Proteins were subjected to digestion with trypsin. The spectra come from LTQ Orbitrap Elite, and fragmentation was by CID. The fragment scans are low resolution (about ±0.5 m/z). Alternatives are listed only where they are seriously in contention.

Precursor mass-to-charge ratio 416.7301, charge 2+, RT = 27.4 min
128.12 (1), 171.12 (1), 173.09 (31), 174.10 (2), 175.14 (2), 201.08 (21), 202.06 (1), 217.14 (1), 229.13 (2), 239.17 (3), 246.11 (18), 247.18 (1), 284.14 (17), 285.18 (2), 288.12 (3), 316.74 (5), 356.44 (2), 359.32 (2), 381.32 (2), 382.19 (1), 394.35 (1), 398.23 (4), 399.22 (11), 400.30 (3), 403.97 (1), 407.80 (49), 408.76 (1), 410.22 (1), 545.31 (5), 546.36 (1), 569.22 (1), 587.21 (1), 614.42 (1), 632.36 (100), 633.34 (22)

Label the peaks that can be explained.
175.14 [y1], 246.11 [y2], 545.31 [y5], 632.36 [y6], 316.74 [y6++], 201.08 [b2], 288.12 [b3], 398.23 [y4-H2O], 173.09 [a2], 399.22 [b4-H2O or y4-NH3], 407.80 [parent-H2O++], 546.36 [y5 isotope], 633.34 [y6 isotope]

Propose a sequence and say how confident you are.
SISEGLAR - 99%

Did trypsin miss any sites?
Zero missed sites.